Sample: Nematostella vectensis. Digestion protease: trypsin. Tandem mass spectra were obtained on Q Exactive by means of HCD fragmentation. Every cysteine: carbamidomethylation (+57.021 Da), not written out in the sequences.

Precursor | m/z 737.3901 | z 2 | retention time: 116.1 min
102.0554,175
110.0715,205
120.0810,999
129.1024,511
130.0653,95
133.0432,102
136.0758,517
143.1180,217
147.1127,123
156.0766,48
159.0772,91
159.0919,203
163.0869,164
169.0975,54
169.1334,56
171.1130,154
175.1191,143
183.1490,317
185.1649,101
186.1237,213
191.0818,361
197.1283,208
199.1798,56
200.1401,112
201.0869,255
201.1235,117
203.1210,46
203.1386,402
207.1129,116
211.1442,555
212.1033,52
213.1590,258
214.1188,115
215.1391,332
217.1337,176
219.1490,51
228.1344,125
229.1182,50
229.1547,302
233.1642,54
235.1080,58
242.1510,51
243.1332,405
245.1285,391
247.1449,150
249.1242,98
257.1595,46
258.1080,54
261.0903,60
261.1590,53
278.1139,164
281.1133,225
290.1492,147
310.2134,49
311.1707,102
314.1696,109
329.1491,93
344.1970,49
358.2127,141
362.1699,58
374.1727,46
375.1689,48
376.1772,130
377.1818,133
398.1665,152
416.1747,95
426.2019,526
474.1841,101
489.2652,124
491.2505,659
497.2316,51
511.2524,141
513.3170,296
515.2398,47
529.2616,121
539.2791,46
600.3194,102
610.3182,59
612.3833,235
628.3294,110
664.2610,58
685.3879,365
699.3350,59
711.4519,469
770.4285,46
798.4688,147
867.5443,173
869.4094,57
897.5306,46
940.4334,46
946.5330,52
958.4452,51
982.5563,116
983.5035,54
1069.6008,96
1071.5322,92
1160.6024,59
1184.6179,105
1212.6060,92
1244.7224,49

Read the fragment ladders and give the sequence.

A neutral mass of 1472.766 Da follows from the precursor at m/z 737.3901 with charge 2+.

Reading from the C-terminal end, the y series starts at water plus a proton (19.018):
y1 175.1191: +156.1013 = R
y 513.3170: +338.1979 = an unread stretch
y 612.3833: +99.0663 = V
y 711.4519: +99.0686 = V
y 867.5443: +156.0924 = a gap consistent with R, or G + V
y 982.5563: +115.0120 = D
y 1069.6008: +87.0445 = S
y 1184.6179: +115.0171 = D
MH+ - last y ion: 289.16 = an unread stretch

Here is the b series, read from the N-terminus and starting from a proton (1.007):
b1 191.0818: +190.0745 = F with the terminal +43.01
b2 290.1492: +99.0674 = V
b 664.2610: +374.1118 = an unread stretch

The complement of y 867.5443 lies 57.03 from b 664.2610: G
The complement of y 711.4519 lies 99.07 from b 664.2610: V

These singly charged ions give only part of the sequence: [Carbamyl]-FVDSDGVVV{338.1979}R.

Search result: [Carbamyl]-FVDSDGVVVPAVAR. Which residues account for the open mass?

- PAVA: calculated 338.195, observed 338.1979
Calculated mass 1472.762 Da; observed 1472.766 Da.

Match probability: 90%
Assigned peaks: 120.08 = immonium F, 711.45 = y7, 191.08 = b1, 513.32 = y5, 612.38 = y6, 867.54 = y9, 163.09 = a1, 290.15 = b2, 175.12 = y1, 377.18 = a3, 982.56 = y10, 1184.62 = y12, 1069.60 = y11, 664.26 = b6, 242.15 = int(AVA)